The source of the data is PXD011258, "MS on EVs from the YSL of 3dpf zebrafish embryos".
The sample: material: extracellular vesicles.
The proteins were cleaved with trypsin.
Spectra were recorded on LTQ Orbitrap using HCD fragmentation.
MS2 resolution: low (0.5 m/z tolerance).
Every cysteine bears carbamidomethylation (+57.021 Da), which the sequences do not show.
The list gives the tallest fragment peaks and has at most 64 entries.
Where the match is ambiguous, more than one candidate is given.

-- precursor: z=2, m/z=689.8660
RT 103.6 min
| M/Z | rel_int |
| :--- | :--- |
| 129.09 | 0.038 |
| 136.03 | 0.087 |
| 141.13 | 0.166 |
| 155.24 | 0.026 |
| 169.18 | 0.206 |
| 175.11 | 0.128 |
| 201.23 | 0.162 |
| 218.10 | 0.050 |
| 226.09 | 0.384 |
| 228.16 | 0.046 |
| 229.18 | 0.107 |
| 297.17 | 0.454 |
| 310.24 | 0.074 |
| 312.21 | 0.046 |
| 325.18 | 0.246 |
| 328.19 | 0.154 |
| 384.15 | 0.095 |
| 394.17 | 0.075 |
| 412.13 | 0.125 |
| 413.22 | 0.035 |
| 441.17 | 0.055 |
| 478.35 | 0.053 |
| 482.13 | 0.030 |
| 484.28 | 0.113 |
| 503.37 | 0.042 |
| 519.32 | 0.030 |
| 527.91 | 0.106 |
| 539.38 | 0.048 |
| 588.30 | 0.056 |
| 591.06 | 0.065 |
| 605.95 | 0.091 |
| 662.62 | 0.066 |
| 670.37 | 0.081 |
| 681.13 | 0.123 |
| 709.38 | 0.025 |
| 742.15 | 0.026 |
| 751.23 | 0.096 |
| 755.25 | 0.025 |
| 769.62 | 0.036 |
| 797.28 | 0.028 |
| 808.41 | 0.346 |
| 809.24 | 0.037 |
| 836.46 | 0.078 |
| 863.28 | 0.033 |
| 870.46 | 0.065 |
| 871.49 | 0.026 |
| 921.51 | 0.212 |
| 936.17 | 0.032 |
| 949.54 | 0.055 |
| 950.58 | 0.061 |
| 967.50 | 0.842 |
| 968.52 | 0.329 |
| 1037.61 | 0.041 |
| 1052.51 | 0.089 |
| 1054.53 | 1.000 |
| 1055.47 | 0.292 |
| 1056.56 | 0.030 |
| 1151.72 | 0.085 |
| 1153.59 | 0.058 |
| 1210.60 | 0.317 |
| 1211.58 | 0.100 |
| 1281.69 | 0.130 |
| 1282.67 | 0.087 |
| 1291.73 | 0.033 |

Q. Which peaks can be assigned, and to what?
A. 175.11 [y1], 312.21 [y2], 539.38 [y4], 670.37 [y5], 870.46 [y7], 967.50 [y8], 484.28 [y8 2+], 1054.53 [y9], 527.91 [y9 2+], 1153.59 [y10], 1210.60 [y11], 605.95 [y11 2+], 1281.69 [y12], 169.18 [b2], 226.09 [b3], 325.18 [b4], 412.13 [b5], 709.38 [b8], 949.54 [y8-H2O], 394.17 [b5-H2O], 141.13 [a2], 297.17 [a4], 384.15 [a5], 681.13 [precursor-H2O 2+], 413.22 [b5 isotope], 871.49 [y7 isotope], 968.52 [y8 isotope], 1055.47 [y9 isotope], 1211.58 [y11 isotope], 1282.67 [y12 isotope]

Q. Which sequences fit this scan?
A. PAGVSPTVMNLHR
Estimated probability: 99%

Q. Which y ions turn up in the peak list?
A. y1, y2, y4, y5, y7, y8, y9, y10, y11 and y12.

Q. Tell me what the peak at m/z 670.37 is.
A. m/z 670.37 is identified as y5, representing the last 5 residues (MNLHR), charge 1+.

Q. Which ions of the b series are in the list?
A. b2, b3, b4, b5 and b8.

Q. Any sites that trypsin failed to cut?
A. It has none.